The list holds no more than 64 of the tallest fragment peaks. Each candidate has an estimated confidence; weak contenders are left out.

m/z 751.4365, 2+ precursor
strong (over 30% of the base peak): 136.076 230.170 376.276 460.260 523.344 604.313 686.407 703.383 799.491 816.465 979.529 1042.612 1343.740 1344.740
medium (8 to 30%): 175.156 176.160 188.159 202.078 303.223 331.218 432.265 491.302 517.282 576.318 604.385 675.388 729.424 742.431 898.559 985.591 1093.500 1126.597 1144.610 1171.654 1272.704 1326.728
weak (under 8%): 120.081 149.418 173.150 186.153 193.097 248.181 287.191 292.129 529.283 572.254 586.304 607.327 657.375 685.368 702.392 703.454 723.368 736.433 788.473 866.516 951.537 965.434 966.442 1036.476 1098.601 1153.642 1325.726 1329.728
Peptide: [TMT6plex]-TEGSVLYFK[TMT6plex]
Chance of being right: 99%
Mods: a TMT 6/10/11-plex tag on the N-terminus and a TMT 6/10/11-plex tag on K9 | Monoisotopic mass: 1500.8594 Da | Matched intensity: 69% | Bonds covered: 8 of 8 | Source protein: PepSY domain-containing protein (EU348_06485, A0A411DKF1) | Order not shown by the fragments: none
Explained peaks: 376.28: y1; 523.34: y2; 686.41: y3; 799.49: y4; 898.56: y5; 985.59: y6; 1042.61: y7; 1171.65: y8; 331.22: b1; 460.26: b2; 517.28: b3; 604.31: b4; 703.38: b5; 816.47: b6; 979.53: b7; 1126.60: b8; 1153.64: y8-H2O; 586.30: b4-H2O; 685.37: b5-H2O; 303.22: a1; 432.27: a2; 576.32: a4; 675.39: a5; 788.47: a6; 951.54: a7; 1098.60: a8; 742.43: parent-H2O^2+; 120.08: Imm-F; 136.08: Imm-Y; 230.17: whole tag

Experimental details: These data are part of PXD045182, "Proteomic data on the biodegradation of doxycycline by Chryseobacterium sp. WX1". Sample origin: Chryseobacterium sp. P567. Sample details: strain: WX1; material: cells; time: 24 h; medium: doxycycline degradation medium. Proteins were cut into peptides with trypsin. Setup: Orbitrap Exploris 480, HCD.